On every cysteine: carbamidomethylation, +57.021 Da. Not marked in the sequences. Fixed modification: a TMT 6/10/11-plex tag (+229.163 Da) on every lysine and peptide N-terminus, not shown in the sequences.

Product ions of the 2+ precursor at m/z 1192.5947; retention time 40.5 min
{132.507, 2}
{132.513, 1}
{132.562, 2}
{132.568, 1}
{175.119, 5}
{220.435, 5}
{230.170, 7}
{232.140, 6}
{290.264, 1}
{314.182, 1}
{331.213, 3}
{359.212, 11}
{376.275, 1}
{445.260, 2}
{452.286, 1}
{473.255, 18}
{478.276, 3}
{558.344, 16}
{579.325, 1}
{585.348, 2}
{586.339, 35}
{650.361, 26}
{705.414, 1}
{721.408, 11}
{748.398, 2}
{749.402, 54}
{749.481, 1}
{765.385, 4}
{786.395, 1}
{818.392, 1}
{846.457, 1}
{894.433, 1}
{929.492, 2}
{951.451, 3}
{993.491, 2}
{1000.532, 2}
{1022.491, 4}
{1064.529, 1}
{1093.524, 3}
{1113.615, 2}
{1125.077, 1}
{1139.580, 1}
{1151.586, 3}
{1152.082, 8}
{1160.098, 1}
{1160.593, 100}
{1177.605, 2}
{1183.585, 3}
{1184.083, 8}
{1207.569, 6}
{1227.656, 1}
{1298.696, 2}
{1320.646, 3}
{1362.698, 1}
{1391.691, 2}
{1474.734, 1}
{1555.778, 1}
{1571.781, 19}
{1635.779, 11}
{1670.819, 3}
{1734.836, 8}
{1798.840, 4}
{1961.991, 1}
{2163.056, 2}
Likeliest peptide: ENIYPM[Oxidation]AINAAGEDATFVGR
Confidence: near certain, 99%
Modified residues: oxidation on M6; Molecular formula: C101[13C]4H163N26[15N]O34S; Error: +2.8 ppm; Matched intensity: 90%; Measured neutral mass: 2383.175 Da; Order not fixed by the main ion series: F17-V18
Ions assigned:
y1	175.119
intact tag	230.170
y2	232.140
y3-NH3	314.182
b1	359.212
a2	445.260
b2	473.255
y4	478.276
a3	558.344
y5	579.325
b3	586.339
y6	650.361
a4	721.408
b4	749.402
y7	765.385
y16-CH4SO++	786.395
y16++	818.392
b5	846.457
y8	894.433
b6-CH4SO	929.492
y9	951.451
b6	993.491
b7-CH4SO	1000.532
y10	1022.491
b7	1064.529
y11	1093.524
b8-CH4SO	1113.615
b8-NH3	1160.593
b8	1177.605
prec-H2O++	1183.585
prec-NH3++	1184.083
y12	1207.569
b9-CH4SO	1227.656
b10-CH4SO	1298.696
y13	1320.646
b10	1362.698
y14	1391.691
y15-CH4SO	1474.734
y16-CH4SO	1571.781
y16	1635.779
b14-CH4SO	1670.819
y17-CH4SO	1734.836
y17	1798.840

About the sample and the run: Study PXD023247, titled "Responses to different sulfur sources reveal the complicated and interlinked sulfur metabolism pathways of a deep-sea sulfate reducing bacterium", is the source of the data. The sample comes from Oceanidesulfovibrio marinus. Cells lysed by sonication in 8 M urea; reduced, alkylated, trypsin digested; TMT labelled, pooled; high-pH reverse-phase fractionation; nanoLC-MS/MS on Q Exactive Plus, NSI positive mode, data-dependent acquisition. The sample: run type: fraction series; strain: CS1; material: cells. Enzymatic digestion was performed using trypsin. How were the spectra acquired? On Q Exactive Plus, using HCD.